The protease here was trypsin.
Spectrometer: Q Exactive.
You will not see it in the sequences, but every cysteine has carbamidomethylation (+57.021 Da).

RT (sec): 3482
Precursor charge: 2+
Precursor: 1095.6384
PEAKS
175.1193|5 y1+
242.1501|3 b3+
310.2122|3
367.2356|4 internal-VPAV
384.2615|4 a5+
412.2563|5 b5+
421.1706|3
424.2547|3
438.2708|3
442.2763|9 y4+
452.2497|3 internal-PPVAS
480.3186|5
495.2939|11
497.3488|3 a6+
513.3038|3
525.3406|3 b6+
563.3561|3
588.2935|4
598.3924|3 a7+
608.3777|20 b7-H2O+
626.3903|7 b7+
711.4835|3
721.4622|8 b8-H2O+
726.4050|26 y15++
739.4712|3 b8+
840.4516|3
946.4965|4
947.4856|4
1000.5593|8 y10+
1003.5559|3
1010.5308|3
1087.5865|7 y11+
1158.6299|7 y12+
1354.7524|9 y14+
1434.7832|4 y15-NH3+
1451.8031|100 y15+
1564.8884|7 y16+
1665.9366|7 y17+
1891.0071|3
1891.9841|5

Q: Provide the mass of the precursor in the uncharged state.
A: 2189.262 Da; that is (m/z − 1.00728) times 2.

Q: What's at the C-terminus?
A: Arginine, symbol R.

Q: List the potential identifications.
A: LAGLGLTLPPVASPAGAYVPAVR [0.99]

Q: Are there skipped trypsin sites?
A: No, none.

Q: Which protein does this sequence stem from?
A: Translation initiation inhibitor putative signal peptide (FRAAL6552, Q0RBK9), residues 8 to 30.

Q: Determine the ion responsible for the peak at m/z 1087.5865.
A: m/z 1087.5865 is assigned as y11+, that is, the last 11 residues (SPAGAYVPAVR), charge 1+.

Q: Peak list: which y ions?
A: y1, y4, y10, y11, y12, y14, y15, y16 and y17.